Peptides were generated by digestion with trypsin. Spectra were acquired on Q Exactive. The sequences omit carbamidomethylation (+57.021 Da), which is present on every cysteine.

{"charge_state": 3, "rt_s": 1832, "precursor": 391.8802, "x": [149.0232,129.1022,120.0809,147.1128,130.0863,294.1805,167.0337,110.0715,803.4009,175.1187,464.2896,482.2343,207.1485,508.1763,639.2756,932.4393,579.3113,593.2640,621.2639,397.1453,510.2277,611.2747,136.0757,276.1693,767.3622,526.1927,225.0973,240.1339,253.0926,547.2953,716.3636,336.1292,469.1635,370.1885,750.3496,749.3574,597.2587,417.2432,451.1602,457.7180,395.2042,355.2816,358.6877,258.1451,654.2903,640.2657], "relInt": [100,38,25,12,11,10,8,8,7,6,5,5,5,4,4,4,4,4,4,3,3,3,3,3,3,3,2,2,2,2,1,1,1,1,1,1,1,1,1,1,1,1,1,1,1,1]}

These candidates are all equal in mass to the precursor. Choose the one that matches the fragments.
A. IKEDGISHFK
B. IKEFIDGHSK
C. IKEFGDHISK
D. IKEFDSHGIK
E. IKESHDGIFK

The peptide is IKESHDGIFK (E).

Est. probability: 0.99
Annotated peaks: [(110.0715, "immonium H"), (120.0809, "immonium F"), (129.1022, "y_1-H2O"), (130.0863, "y_1-NH3"), (147.1128, "y_1"), (276.1693, "y_2-H2O"), (294.1805, "y_2"), (358.6877, "y_6^2+"), (397.1453, "internal SHDG"), (457.7180, "y_8-H2O^2+"), (464.2896, "y_4"), (469.1635, "internal ESHD"), (482.2343, "internal KESH"), (579.3113, "y_5"), (716.3636, "y_6"), (749.3574, "b_7-H2O"), (750.3496, "b_7-NH3"), (767.3622, "b_7"), (803.4009, "y_7"), (932.4393, "y_8")]